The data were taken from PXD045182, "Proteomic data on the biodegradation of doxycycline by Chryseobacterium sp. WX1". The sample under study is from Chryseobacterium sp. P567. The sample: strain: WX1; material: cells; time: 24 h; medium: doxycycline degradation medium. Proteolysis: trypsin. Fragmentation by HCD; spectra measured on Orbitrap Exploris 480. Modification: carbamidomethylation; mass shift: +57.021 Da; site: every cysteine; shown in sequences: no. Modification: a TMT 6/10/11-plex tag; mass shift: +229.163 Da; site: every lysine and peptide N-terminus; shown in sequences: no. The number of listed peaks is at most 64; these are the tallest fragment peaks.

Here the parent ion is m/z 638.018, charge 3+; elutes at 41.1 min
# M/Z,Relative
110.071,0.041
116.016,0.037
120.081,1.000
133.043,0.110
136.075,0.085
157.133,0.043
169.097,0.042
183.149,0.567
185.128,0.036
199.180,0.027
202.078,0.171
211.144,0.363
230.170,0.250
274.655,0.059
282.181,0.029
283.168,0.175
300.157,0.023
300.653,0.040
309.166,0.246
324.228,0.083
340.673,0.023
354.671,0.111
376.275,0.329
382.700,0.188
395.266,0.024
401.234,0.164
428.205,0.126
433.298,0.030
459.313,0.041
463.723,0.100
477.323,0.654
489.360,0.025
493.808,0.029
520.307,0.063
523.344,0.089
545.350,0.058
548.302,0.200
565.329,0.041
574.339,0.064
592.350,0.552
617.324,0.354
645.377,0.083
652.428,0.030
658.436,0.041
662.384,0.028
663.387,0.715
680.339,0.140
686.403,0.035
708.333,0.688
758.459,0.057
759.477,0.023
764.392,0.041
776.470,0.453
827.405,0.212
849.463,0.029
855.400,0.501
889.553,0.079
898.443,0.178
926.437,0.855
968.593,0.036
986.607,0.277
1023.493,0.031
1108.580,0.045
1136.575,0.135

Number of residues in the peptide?
Its length is 13 residues.

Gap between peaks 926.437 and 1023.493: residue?
The observed gap, 97.056, agrees with the residue mass of proline (P), 97.053.

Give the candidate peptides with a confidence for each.
GNFCFAPIIADTK (0.99)

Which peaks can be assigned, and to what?
y_1 376.275; y_2 477.323; y_3 592.350; y_4 663.387; y_5 776.470; y_6 889.553; y_7 986.607; y_7++ 493.808; b_2 401.234; b_3 548.302; b_4 708.333; b_5 855.400; b_6 926.437; b_7 1023.493; b_8 1136.575; y_2-H2O 459.313; y_3-H2O 574.339; y_4-H2O 645.377; y_5-H2O 758.459; y_7-H2O 968.593; a_3 520.307; a_4 680.339; a_5 827.405; a_6 898.443; a_8 1108.580; internal-IA-CO 157.133; internal-AP 169.097; internal-PI-CO 183.149; internal-IA 185.128; internal-PI 211.144; internal-API 282.181; internal-IAD 300.157; internal-PII 324.228; internal-APII 395.266; Imm-F 120.081; Imm-C(cam) 133.043; cleaved tag 230.170

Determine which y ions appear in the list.
y1, y2, y3, y4, y5, y6 and y7.

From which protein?
Glycosyl hydrolase (AOB46_10580, A0A0N0IW57, Chryseobacterium indologenes), residues 382 to 394; the same sequence is also encoded elsewhere (other genes: 4).

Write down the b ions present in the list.
b2, b3, b4, b5, b6, b7 and b8.

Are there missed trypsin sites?
No.